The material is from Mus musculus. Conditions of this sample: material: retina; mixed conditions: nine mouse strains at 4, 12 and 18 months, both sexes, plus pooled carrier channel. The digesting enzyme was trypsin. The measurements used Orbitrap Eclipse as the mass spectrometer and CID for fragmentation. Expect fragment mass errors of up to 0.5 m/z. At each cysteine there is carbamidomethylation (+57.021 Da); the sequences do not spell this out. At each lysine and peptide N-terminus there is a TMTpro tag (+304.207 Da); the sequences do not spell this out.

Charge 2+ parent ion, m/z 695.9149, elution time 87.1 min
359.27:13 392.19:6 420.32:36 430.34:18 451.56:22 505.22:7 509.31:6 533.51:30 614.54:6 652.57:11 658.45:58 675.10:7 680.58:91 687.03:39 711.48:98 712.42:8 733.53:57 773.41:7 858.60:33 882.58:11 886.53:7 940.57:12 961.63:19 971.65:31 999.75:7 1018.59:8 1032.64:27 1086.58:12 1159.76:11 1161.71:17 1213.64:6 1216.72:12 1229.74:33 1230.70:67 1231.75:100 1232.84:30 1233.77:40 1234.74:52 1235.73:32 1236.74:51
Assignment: SIIDVEGVVR
Estimated probability: 99%
Theoretical neutral mass: 1389.8152 Da; Error: +0.0 ppm; Cleavages seen: 7 of 9; Protein match: Aspartate--tRNA ligase, cytoplasmic (Dars1, Q922B2); Location: 112-121; Organism: Mus musculus; Neutral mass: 1389.815 Da; Specificity: one end was not made by the enzyme; Residues the ladder does not order: V5-E6
Ions assigned: b1 392.19, y4 430.34, y6 658.45, p-H2O++ 687.03, b4 733.53, y7 773.41, y8 886.53, b6 961.63, y9 999.75, b7 1018.59, b9 1216.72